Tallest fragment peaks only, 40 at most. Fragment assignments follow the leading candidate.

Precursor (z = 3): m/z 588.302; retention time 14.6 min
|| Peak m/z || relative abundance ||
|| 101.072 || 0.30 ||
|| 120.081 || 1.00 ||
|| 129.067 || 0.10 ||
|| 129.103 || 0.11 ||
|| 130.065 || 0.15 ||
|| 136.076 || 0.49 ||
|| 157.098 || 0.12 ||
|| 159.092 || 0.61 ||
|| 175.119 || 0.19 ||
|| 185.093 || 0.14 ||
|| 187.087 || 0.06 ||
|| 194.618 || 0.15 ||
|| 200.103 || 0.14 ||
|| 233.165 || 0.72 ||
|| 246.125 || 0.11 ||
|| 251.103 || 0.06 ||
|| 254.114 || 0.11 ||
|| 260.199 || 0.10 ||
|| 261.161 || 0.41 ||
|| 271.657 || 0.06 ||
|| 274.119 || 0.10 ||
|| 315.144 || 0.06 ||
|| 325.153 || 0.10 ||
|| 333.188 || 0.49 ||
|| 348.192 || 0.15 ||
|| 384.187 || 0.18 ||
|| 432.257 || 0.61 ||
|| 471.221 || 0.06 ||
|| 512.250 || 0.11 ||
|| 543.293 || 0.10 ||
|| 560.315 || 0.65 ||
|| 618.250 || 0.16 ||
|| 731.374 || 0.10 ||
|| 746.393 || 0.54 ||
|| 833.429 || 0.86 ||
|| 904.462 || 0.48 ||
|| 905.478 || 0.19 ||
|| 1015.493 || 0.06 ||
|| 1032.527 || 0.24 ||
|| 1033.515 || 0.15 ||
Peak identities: 120.081 imm F | 833.429 y(7) | 233.165 a(2) | 560.315 y(5) | 432.257 y(4) | 159.092 imm W | 746.393 y(6) | 333.188 y(3) | 904.462 y(8) | 261.161 b(2) | 101.072 imm Q | 1032.527 y(9) | 175.119 y(1) | 384.187 internal PSAQ | 348.192 b(3) | 200.103 internal AQ | 185.093 internal SP | 157.098 internal SP-CO | 512.250 internal PSAQQ | 246.125 internal SW-CO | 543.293 y(5)-NH3 | 274.119 internal SW | 731.374 b(7) | 315.144 internal WQ | 1015.493 y(9)-NH3 | 271.657 y(5)-H2O++
Top candidate: FLSPSAQQASWQVSAR
Probability correct: 0.99
Chemical formula: C78H119N23O24
Species: Homo sapiens

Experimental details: Organism(s): Homo sapiens. Conditions of this sample: material: serum. Fragmentation by HCD.